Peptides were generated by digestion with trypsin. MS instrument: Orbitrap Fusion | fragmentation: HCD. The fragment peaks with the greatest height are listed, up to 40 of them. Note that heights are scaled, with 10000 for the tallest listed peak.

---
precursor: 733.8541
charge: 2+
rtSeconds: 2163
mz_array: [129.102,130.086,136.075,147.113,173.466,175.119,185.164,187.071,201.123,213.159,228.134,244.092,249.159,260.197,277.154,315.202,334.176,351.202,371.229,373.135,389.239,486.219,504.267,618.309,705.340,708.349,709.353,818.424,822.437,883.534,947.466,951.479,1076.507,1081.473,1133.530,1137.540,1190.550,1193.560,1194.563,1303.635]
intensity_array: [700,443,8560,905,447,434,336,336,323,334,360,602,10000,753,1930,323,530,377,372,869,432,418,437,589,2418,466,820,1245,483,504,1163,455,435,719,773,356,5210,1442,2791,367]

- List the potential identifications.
  YLGGEEISNDELK 99%

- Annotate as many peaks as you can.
  a2: 249.159
immonium Y: 136.075
y11: 1190.550
y6: 705.340
b2: 277.154
y7: 818.424
y8: 947.466
y1: 147.113
int GGEE: 373.135
y10: 1133.530
y2: 260.197
y1-H2O: 129.102
int GGE: 244.092
y5: 618.309
b3: 334.176
y1-NH3: 130.086
y4: 504.267
y9: 1076.507
y3: 389.239
y3-H2O: 371.229
y12: 1303.635
int LGG: 228.134
int GE: 187.071
int IS: 201.123

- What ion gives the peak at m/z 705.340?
  The peak at m/z 705.340 is y6: the last 6 residues (SNDELK), charge 1+.

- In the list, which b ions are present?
  b2 and b3.